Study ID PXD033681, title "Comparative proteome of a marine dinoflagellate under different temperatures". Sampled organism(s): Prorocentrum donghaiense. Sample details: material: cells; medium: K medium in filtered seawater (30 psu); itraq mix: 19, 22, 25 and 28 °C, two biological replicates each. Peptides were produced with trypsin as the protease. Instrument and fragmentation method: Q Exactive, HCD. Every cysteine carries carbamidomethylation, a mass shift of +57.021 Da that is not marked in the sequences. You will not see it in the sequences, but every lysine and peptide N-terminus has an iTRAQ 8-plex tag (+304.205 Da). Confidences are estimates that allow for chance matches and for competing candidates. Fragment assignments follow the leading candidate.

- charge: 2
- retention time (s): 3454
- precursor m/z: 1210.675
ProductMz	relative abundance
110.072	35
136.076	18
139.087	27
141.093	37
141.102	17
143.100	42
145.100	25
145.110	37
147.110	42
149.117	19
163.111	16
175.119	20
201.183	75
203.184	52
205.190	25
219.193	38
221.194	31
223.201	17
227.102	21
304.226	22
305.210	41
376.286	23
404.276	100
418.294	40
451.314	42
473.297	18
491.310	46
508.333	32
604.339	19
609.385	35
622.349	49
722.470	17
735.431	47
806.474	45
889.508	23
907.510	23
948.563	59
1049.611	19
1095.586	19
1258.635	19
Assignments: 451.314 [y1 +K], 508.333 [y2 +G], 609.385 [y3 +T], 722.470 [y4 +I], 948.563 [y6 +PE], 1049.611 [y7 +T], 404.276 [b1 +V], 491.310 [b2 +S], 622.349 [b3 +M], 735.431 [b4 +L], 806.474 [b5 +A], 907.510 [b6 +T], 1095.586 [b8 +MG], 1258.635 [b9 +Y], 473.297 [b2-H2O], 604.339 [b3-H2O], 889.508 [b6-H2O], 376.286 [a1], 227.102 [int PE], 136.076 [imm. Y], 305.210 [intact tag]
Potential peptides:
- VSMLATMGYITPEITGK [likely, 65%]
- VSMLATMGYITPELTGK [long shot, 30%]
The I/L forms fit the peaks equally well.
Observed mass: 2419.335 Da